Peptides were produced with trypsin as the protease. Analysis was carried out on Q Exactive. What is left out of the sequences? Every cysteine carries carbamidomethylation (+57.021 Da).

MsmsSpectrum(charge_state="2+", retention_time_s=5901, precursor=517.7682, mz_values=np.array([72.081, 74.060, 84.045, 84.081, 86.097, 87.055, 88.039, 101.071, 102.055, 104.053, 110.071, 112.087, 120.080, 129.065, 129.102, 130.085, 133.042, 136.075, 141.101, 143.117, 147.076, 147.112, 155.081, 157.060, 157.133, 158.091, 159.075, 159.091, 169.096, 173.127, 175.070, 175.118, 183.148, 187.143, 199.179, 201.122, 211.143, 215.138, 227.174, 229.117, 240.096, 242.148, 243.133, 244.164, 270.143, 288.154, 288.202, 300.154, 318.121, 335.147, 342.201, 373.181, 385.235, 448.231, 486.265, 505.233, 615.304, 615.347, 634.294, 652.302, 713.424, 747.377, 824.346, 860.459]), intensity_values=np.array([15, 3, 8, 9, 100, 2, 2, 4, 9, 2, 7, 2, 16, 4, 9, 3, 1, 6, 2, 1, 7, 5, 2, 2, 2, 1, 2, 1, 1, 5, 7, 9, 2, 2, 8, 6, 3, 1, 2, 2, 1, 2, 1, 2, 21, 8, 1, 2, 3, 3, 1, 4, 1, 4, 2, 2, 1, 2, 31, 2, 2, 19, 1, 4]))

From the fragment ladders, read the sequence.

The precursor's neutral mass is 1033.522 Da, given m/z 517.7682 and charge 2+.

The y ladder begins at 19.018 (water plus a proton) and is read from the C-terminus:
y1 175.118: +156.100 = R
y2 335.147: +160.029 = C(+57.02)
y3 448.231: +113.084 = L/I
y(n) 634.294: +186.063 = a gap (could be W, or A + D, or E + G, in either order)
y(n) 747.377: +113.083 = L/I
y(n) 860.459: +113.082 = L/I
From: last y ion; to: whole peptide (MH+); difference: 174.07 = possibly S + S

b-ion series, N-terminus onward, starting at 1.007 (a proton):
b2 175.070: +174.063 = possibly S + S
b3 288.154: +113.084 = L/I

Partial sequence: {174.063}LL{186.063}LCR. Read L as L or I.

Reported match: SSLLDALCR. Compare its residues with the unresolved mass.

174.063 Da is SS, whose residues add up to 174.064.
186.063 Da is DA, whose residues add up to 186.064.
The peptide's calculated mass is 1033.523 Da.

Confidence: high
Assigned peaks: imm. L/I 86.097 | imm. D 88.039 | imm. R-NH3 112.087 | imm. C(cam) 133.042 | a2 147.076 | b2-H2O 157.060 | y1-NH3 158.091 | internal SL-CO 173.127 | b2 175.070 | y1 175.118 | internal LL-CO 199.179 | internal SL 201.122 | internal LL 227.174 | internal LD 229.117 | b3-H2O 270.143 | b3 288.154 | internal LDA 300.154 | y2-NH3 318.121 | y2 335.147 | internal LLD 342.201 | y3 448.231 | y5 634.294 | y6 747.377 | y7 860.459